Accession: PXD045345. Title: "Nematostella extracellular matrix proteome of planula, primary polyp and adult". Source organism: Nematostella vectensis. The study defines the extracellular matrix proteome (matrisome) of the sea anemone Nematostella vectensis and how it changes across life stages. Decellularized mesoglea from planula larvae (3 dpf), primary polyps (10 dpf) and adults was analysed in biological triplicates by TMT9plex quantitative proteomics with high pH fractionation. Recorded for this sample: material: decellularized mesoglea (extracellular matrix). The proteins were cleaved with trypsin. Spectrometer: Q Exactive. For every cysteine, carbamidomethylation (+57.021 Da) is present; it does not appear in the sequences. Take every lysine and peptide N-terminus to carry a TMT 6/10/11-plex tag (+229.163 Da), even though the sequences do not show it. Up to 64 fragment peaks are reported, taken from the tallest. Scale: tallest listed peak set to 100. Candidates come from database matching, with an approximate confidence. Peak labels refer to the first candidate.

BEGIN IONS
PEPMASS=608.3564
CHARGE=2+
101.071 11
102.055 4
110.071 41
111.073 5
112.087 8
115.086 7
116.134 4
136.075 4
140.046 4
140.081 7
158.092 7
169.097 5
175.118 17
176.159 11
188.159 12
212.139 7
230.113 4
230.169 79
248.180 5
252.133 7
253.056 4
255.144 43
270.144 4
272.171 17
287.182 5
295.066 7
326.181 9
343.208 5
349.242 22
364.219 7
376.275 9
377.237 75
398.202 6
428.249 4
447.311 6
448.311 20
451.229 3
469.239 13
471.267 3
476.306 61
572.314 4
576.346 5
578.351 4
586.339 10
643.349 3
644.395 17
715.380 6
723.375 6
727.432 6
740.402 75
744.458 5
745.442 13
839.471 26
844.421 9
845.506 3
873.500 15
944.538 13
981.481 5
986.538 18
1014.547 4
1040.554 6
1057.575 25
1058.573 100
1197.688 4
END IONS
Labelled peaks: 101.071 is Imm-Q, 112.087 is Imm-R-NH3, 158.092 is y1-NH3, 169.097 is internal PA, 175.118 is y1, 230.113 is internal TQ, 230.169 is intact tag, 252.133 is internal PAT-H2O, 255.144 is y2-NH3, 270.144 is internal PAT, 272.171 is y2, 326.181 is y3-NH3, 343.208 is y3, 349.242 is a1, 377.237 is b1, 398.202 is internal PATQ, 448.311 is a2, 469.239 is internal PATQA, 471.267 is y4, 476.306 is b2, 572.314 is y5, 643.349 is y6, 644.395 is b4, 723.375 is y7-NH3, 727.432 is b5-H2O, 740.402 is y7, 745.442 is b5, 839.471 is y8, 845.506 is a6, 873.500 is b6, 944.538 is b7
Interpretation: FVPATQAPR
Confidence in the match: very high
Also possible: none close
Elemental formula: C53[13C]4H91N14[15N]O14; Error: +0.7 ppm; Matched intensity: 63%